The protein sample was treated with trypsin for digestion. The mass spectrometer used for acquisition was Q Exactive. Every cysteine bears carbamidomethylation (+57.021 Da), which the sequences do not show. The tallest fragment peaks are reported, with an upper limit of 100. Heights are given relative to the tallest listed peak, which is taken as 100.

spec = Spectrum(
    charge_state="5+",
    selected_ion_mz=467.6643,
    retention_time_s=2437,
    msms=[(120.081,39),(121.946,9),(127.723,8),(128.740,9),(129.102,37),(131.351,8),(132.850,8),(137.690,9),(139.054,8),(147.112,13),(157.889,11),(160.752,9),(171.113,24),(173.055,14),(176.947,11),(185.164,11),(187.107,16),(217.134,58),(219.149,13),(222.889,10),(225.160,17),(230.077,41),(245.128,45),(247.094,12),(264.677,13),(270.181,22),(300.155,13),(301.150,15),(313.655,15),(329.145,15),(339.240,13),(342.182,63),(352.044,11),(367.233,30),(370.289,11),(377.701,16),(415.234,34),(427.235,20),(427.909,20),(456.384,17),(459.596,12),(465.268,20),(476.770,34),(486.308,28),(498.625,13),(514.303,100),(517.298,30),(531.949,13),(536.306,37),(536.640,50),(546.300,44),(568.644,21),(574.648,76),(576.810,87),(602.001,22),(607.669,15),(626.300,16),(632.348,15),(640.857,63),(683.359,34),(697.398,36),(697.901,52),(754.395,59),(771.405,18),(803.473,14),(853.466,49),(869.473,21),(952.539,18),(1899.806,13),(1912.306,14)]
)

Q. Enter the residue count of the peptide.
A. 23 residues in total.

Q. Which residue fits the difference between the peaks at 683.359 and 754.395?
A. That is a gap of 71.036, so it matches alanine (A) (residue mass 71.037).

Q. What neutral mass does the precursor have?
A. Take the m/z, subtract 1.00728, multiply what remains by 5, and you get 2333.285 Da.

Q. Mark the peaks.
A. y1 (147.112); y5 (546.300); y6 (683.359); y6++ (342.182); y7 (754.395); y7++ (377.701); y8 (853.466); y8++ (427.235); y9 (952.539); y9++ (476.770); y11++ (576.810); y12++ (640.857); y13++ (697.398); y13+++ (465.268); y15+++ (517.298); y16+++ (536.306); y17+++ (574.648); y18+++ (607.669); b2 (171.113); b3 (270.181); b4 (367.233); b5 (514.303); y1-H2O (129.102); y12-NH3++ (632.348); a4 (339.240); a5 (486.308); internal-DG (173.055); internal-PF-CO (217.134); internal-DGG (230.077); internal-PF (245.128); internal-AEV (300.155); internal-VDGG (329.145); immonium F (120.081); y16+++ isotope (536.640); y13++ isotope (697.901)

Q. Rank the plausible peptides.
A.
#1 IGVPFVDGGVIKAEVVAHGRGEK | 99%

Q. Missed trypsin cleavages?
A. After K12 and R20; 2 in total.

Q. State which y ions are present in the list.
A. y1, y5, y6, y7, y8, y9, y11, y12, y13, y15, y16, y17 and y18.

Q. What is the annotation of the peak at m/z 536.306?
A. The m/z 536.306 peak is y16+++, meaning the last 16 residues (GGVIKAEVVAHGRGEK), charge 3+.

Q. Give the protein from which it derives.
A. Large ribosomal subunit protein bL21 (rplU, P0AG49), residues 49 to 71.